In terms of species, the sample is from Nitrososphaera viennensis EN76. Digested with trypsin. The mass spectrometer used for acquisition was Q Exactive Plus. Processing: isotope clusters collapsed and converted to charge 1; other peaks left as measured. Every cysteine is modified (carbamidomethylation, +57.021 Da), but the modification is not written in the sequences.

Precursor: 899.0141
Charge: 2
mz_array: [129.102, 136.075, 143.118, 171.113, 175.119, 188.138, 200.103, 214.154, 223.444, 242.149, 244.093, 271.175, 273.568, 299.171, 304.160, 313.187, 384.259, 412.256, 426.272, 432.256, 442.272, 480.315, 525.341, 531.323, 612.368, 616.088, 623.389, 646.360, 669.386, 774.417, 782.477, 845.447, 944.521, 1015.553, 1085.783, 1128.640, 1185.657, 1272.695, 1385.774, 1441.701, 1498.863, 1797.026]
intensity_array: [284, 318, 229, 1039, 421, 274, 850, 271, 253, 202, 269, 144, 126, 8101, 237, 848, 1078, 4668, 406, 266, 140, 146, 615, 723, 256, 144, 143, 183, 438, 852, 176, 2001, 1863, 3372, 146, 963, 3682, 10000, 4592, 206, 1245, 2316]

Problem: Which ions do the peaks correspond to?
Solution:
y1 175.119
y2 304.160
y3 432.256
y4 531.323
y5 646.360
y6 774.417
y7 845.447
y8 944.521
y9 1015.553
y10 1128.640
y11 1185.657
y12 1272.695
y13 1385.774
y14 1498.863
b2 171.113
b3 299.171
b4 412.256
b5 525.341
b6 612.368
b7 669.386
b8 782.477
a2 143.118
a3 271.175
a4 384.259
p 1797.026
int AQ 200.103
int QI-CO 214.154
int QI 242.149
int QD 244.093
int AQI 313.187
int AQII 426.272

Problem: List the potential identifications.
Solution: VAQIISGLAVAQDVKER 99%

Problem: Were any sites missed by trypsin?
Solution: The count is 1, after K15.

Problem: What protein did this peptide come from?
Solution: Bifunctional protein FolD (folD, A0A060HIF3), residues 2 to 18.

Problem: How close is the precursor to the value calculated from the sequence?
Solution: The mass error is -1.1 ppm, as the calculated m/z is 899.0151.